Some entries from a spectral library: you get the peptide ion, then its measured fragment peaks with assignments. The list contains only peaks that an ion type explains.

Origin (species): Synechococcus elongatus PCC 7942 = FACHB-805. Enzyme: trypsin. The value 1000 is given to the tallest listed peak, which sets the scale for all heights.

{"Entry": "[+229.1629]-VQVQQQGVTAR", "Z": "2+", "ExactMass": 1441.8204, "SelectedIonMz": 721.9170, "data": [[112.087,47,"immonium R-NH3"],[145.097,41,"TA-CO internal"],[158.093,103,"y(1)-NH3"],[173.092,64,"TA internal"],[175.119,362,"y(1)"],[229.130,78,"y(2)-NH3"],[230.170,1000,"tag ion"],[246.155,51,"y(2)"],[257.124,62,"QQ internal"],[301.244,369,"a(1)"],[329.239,399,"b(1)"],[330.177,71,"y(3)-NH3"],[347.204,70,"y(3)"],[429.303,69,"a(2)"],[457.297,398,"b(2)"],[503.294,76,"y(5)"],[528.371,87,"a(3)"],[556.366,253,"b(3)"],[631.353,84,"y(6)"],[656.429,43,"a(4)"],[684.424,270,"b(4)"],[712.914,43,"precursor-H2O^2"],[713.405,163,"precursor-NH3^2"],[742.385,61,"y(7)-NH3"],[759.411,110,"y(7)"],[812.484,159,"b(5)"],[870.443,41,"y(8)-NH3"],[887.471,171,"y(8)"],[940.540,73,"b(6)"],[986.537,187,"y(9)"],[997.563,154,"b(7)"],[1068.636,41,"a(8)"],[1096.635,55,"b(8)"],[1097.571,77,"y(10)-NH3"],[1114.598,430,"y(10)"],[1197.682,55,"b(9)"]]}
P(correct): 0.99

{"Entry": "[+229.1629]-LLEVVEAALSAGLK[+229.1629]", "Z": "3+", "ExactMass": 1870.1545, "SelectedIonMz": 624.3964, "data": [[159.077,35,"SA internal"],[173.092,27,"EA-CO internal"],[183.113,49,"LS-H2O internal"],[201.087,49,"EA internal"],[201.123,46,"LS internal"],[216.098,35,"SAG internal"],[229.118,193,"EV internal"],[230.170,224,"tag ion"],[300.155,45,"VEA internal"],[315.259,38,"a(1)"],[328.187,24,"EVV internal"],[343.254,107,"b(1)"],[376.276,491,"y(1)"],[456.338,68,"b(2)"],[489.360,202,"y(2)"],[546.382,709,"y(3)"],[585.381,388,"b(3)"],[617.418,335,"y(4)"],[656.455,46,"a(4)"],[666.438,27,"b(4)-H2O"],[684.449,1000,"b(4)"],[704.450,451,"y(5)"],[755.524,26,"a(5)"],[765.506,31,"b(5)-H2O"],[783.518,613,"b(5)"],[817.534,94,"y(6)"],[884.565,31,"a(6)"],[888.573,29,"y(7)"],[912.560,467,"b(6)"],[983.598,266,"b(7)"],[1054.635,199,"b(8)"]]}
P(correct): 0.99